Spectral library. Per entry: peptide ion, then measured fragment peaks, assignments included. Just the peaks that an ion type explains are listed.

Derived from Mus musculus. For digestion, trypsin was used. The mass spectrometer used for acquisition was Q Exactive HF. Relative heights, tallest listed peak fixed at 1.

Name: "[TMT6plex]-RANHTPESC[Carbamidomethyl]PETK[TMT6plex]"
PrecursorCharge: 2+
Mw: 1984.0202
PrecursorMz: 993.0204
masses: [227.1028,230.1704,376.2761,386.2716,457.3104,477.3239,543.3590,554.3253,571.3519,680.4166,691.3846,703.4194,708.4122,781.4642,791.4490,792.4349,809.4594,863.4494,950.4830,984.0122,984.5096,1007.5638,1035.5554,1176.5781,1277.6256]
heights: [0.059,1.000,0.434,0.181,0.065,0.471,0.052,0.180,0.123,0.144,0.259,0.559,0.099,0.109,0.057,0.202,0.078,0.116,0.213,0.125,0.364,0.107,0.170,0.413,0.090]
ion: ["int. PE","cleaved tag","y1+","b1+","b2+","y2+","a3+","b3-NH3+","b3+","a4+","b4-NH3+","y4+","b4+","a5+","b5-H2O+","b5-NH3+","b5+","y5+","y6+","prec-H2O++","prec-NH3++","a7+","b7+","y8+","y9+"]
Confidence: very strong

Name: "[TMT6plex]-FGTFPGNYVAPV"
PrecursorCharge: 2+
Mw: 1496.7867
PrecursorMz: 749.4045
masses: [120.0813,136.0760,197.1288,215.1395,230.1707,269.1251,286.1765,349.2441,377.2399,432.1882,434.2606,507.3138,517.2982,535.3096,654.3824,664.3654,682.3777,836.4520,922.4954,950.4958,1085.5663,1086.5686,1113.5623]
heights: [0.144,0.364,0.046,0.739,1.000,0.152,0.056,0.041,0.082,0.039,0.070,0.062,0.046,0.249,0.146,0.053,0.357,0.081,0.048,0.230,0.045,0.047,0.047]
ion: ["imm F","imm Y","y2-H2O+","y2+","cleaved tag","int. PGN","y3+","a1+","b1+","int. PGNY","b2+","a3+","b3-H2O+","b3+","a4+","b4-H2O+","b4+","b6+","a7+","b7+","a8+","a8+ 13C","b8+"]
Confidence: very strong